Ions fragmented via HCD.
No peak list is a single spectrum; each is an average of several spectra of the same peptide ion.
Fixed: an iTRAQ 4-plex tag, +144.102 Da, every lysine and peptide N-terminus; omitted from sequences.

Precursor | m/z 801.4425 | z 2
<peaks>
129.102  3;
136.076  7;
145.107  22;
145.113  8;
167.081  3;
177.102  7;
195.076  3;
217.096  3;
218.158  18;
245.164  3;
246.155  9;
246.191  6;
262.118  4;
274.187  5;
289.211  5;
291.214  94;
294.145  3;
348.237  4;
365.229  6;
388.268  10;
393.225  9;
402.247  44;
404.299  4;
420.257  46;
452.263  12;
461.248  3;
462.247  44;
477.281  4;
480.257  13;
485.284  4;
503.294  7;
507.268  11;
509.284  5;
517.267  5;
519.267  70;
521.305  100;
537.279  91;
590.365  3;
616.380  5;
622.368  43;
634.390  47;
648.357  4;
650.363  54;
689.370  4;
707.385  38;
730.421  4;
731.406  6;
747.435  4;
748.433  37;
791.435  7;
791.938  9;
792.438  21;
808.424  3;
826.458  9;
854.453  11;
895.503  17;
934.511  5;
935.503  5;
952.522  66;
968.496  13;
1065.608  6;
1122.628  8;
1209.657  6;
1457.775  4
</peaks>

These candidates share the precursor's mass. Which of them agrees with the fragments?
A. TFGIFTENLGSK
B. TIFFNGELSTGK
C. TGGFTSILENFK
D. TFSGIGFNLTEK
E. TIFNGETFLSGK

Option D.

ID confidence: 99%
Ions assigned: cleaved tag (145.107), b1 (246.155), int. FN (262.118), y1-17 (274.187), y1 (291.214), a2 (365.229), b2 (393.225), y2-18 (402.247), y2 (420.257), a3 (452.263), b3-18 (462.247), b3 (480.257), y3-18 (503.294), a4 (509.284), b4-18 (519.267), y3 (521.305), b4 (537.279), y4-18 (616.380), a5 (622.368), y4 (634.390), b5 (650.363), b6-18 (689.370), b6 (707.385), y5-18 (730.421), y5-17 (731.406), y5 (748.433), precursor-18^2 (792.438), a7 (826.458), b7 (854.453), y6 (895.503), y7-18 (934.511), y7-17 (935.503), y7 (952.522), b8 (968.496), y8 (1065.608), y9 (1122.628), y10 (1209.657)